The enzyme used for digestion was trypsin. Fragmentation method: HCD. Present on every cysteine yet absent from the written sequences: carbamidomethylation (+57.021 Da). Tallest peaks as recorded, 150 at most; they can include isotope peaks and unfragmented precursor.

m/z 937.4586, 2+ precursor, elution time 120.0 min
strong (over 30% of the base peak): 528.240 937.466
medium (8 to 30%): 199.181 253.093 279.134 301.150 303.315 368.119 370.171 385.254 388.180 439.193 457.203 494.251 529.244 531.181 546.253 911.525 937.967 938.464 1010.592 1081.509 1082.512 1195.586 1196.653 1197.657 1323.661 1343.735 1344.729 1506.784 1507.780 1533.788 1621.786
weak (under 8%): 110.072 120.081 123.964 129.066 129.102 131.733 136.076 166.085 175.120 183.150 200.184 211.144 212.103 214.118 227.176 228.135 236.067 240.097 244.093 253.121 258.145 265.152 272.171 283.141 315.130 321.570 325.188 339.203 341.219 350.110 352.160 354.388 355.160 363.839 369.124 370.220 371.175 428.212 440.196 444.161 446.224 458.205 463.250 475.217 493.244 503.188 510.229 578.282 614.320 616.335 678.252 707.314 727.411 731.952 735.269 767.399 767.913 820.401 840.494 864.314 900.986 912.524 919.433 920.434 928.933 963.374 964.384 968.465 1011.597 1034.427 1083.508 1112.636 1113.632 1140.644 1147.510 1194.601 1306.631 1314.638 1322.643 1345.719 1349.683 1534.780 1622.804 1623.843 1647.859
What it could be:
- DHDYFGEVALLNDLPR [confident]
PTMs: none | Monoisotopic mass: 1872.9006 Da | Precursor mass error: +1.1 ppm | Matched intensity: 30% | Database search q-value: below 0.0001 | Order not shown by the fragments: D1-H2, N12-D13
Peak annotations: imm(H) (110.072), imm(F) (120.081), imm(Y) (136.076), y1 (175.120), b2 (253.093), y2 (272.171), b3-H2O (350.110), b3 (368.119), b3 iso1 (369.124), y3 (385.254), a4 (503.188), b4 (531.181), y5 (614.320), b5 (678.252), y6 (727.411), b6 (735.269), y7 (840.494), b7 (864.314), y8 (911.525), y8 iso1 (912.524), precursor-NH3++ (928.933), b8 (963.374), b8 iso1 (964.384), y9 (1010.592), y9 iso1 (1011.597), b9 (1034.427), b10 (1147.510), y11 (1196.653), y11 iso1 (1197.657), y12 (1343.735), y12 iso1 (1344.729), y13 (1506.784), y13 iso1 (1507.780), y14 (1621.786)
Probably co-isolated: ILNPIQINFLEDTTNK (2+), giving b2 (227.176), b3 (341.219), y4 (463.250), y6 (707.314), y7 (820.401), y9 (1081.509), y10 (1194.601)